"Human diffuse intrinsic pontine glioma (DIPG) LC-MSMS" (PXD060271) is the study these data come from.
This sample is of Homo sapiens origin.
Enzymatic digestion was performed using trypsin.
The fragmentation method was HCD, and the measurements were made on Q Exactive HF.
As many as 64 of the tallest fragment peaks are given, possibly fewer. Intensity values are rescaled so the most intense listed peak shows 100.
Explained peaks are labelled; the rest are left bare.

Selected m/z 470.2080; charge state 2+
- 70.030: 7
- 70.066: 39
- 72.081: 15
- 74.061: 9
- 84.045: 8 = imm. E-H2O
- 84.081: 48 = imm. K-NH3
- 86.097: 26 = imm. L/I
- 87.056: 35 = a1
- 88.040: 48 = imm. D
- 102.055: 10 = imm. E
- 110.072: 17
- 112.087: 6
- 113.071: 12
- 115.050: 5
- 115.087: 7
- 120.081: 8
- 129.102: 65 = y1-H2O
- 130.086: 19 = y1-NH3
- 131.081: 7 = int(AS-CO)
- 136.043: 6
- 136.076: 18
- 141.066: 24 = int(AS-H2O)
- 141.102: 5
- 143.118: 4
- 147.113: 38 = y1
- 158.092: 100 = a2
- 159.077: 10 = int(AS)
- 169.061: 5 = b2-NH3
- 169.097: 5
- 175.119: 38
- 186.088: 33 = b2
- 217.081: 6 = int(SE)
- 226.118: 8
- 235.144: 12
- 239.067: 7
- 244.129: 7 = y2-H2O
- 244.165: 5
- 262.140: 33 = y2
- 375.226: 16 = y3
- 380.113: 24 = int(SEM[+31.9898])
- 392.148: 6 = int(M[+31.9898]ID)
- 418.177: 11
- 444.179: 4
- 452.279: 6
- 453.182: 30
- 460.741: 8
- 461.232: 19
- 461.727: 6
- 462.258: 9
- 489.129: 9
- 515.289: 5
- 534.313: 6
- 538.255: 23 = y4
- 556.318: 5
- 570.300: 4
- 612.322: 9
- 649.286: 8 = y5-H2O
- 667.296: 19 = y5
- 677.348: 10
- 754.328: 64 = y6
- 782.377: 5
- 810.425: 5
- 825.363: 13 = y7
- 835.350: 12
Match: NASEM[+31.9898]IDK (very likely, 90%)
Modifications: dioxidation on M5; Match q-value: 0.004; Protein match: ATP synthase F(1) complex subunit gamma, mitochondrial (ATP5F1C, P36542); Location: 263-270; Organism: Homo sapiens